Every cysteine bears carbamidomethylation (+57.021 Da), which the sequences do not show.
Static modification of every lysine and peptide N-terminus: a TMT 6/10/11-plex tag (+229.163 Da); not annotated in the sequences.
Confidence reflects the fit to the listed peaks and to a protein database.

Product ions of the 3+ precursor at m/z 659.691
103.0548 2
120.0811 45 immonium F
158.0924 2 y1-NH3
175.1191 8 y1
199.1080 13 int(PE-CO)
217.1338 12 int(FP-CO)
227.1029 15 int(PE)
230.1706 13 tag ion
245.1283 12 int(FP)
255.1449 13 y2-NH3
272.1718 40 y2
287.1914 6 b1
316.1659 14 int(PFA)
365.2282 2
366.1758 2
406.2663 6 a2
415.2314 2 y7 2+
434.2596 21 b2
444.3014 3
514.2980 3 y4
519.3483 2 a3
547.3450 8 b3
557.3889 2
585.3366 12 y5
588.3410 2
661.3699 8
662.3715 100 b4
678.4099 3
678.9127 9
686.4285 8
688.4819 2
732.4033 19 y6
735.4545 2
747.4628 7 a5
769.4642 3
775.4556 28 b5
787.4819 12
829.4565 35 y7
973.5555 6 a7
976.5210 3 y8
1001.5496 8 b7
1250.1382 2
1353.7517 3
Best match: GFIDLPEFPFALEPR, probability 99%
Molecular formula: C93[13C]4H142N19[15N]O24
Calculated monoisotopic mass: 1976.0610 Da
Protein: Betaine--homocysteine S-methyltransferase 1 (bhmt, Q32LQ4)
Taxon: Danio rerio
Observed mass: 1976.051 Da
Cleavage: one end was not made by the enzyme

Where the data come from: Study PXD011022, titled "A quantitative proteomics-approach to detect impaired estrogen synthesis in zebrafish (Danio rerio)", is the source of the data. The sample was prepared from Danio rerio. Sample conditions: material: liver; time: 21 days exposure. Digestion was done with trypsin. Acquired on Q Exactive.